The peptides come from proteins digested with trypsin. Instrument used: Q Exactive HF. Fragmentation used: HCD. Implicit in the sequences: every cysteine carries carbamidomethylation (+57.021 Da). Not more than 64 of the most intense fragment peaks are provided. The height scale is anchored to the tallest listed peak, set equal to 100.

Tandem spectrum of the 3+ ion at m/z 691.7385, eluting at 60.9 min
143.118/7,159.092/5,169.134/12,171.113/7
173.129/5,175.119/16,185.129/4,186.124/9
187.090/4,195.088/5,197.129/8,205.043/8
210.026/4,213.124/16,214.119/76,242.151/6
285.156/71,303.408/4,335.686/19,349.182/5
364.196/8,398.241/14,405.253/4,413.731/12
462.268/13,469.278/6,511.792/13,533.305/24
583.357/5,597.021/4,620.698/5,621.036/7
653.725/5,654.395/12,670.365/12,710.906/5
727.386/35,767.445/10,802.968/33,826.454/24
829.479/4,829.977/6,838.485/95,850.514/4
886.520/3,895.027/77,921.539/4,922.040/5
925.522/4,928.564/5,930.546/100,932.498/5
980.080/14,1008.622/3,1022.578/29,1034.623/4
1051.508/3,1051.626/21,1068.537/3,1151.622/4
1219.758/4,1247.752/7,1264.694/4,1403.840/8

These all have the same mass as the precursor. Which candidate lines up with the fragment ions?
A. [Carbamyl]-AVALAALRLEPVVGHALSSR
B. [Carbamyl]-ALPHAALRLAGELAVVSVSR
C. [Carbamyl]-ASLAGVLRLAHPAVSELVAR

Answer: A, [Carbamyl]-AVALAALRLEPVVGHALSSR. Matched b and y ions: 30 for A, 2 for B and 2 for C.

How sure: 90%
Fragment annotation:
int VA-CO 143.118
int PV-CO 169.134
int VA 171.113
y1 175.119
int AL 185.129
a2 186.124
int GH 195.088
int PV 197.129
b2 214.119
b3 285.156
y6++ 335.686
y3 349.182
y7++ 364.196
b4 398.241
b8++ 405.253
y8++ 413.731
y4 462.268
b5 469.278
y10++ 511.792
y5 533.305
y17+++ 597.021
y18+++ 620.698
y18+++ M+1 621.036
y19+++ 653.725
y6 670.365
y13++ 710.906
y7 727.386
y14++ 767.445
y15++ 802.968
y8 826.454
y16-H2O++ 829.479
y16-NH3++ 829.977
y16++ 838.485
y17-NH3++ 886.520
y17++ 895.027
y18-H2O++ 921.539
y18-NH3++ 922.040
y9 925.522
y18++ 930.546
y19++ 980.080
y10 1022.578
b10 1051.626
y11 1151.622
a12 1219.758
b12 1247.752
y12 1264.694
b14 1403.840